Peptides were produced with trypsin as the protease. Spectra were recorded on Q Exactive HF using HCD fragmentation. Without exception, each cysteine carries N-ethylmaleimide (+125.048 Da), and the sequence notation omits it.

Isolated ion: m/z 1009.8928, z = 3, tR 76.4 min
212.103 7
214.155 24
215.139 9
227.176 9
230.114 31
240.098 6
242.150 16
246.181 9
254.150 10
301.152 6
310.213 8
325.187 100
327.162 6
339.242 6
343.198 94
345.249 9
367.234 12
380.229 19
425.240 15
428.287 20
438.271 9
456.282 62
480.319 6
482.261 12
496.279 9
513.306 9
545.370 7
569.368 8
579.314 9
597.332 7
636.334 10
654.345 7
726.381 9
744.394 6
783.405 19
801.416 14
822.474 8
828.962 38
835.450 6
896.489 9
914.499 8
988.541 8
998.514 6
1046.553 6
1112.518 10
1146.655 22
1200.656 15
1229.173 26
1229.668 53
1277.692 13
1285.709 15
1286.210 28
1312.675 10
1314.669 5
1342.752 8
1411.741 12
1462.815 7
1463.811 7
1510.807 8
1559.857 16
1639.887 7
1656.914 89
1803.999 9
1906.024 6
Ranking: {"ITQIIGPVLDATFPPGKMPNIYNSLVVK isolated at M+2": "confident, 99%"}
Modifications: none
Backbone bonds with an ion: 16 of 27
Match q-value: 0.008
Measured neutral mass: 3026.657 Da (M+2 peak)
Residues whose order the peaks leave open: I1-T2, P7-D10, A11-T12, G16-K17, P19-I21, Y22-N23, S24-L25, V27-K28
Fragment ions: 325.187 [b3-H2O], 343.198 [b3], 1656.914 [y15], 456.282 [b4], 1229.668 [y23++ iso1], 828.962 [y15++], 230.114 [int(TQ)], 1286.210 [y24++ iso1], 1229.173 [y23++], 214.155 [int(QI-CO)], 1146.655 [y10], 428.287 [a4], 380.229 [int(PPGK)], 242.150 [int(QI)], 1559.857 [y14], 1285.709 [y24++], 425.240 [int(PVLD)], 1200.656 [y22++], 1277.692 [y11], 367.234 [int(IGPV)], 254.150 [int(GPV)], 438.271 [b4-H2O], 496.279 [int(PVLDA)], 1803.999 [y16], 345.249 [y3], 246.181 [y2], 215.139 [b2], 227.176 [int(II)], 310.213 [int(PVL)], 988.541 [y18++], 822.474 [y7], 569.368 [b5], 212.103 [int(PN)], 1463.811 [y13 iso1], 1462.815 [y13], 545.370 [y5], 1639.887 [y15-NH3]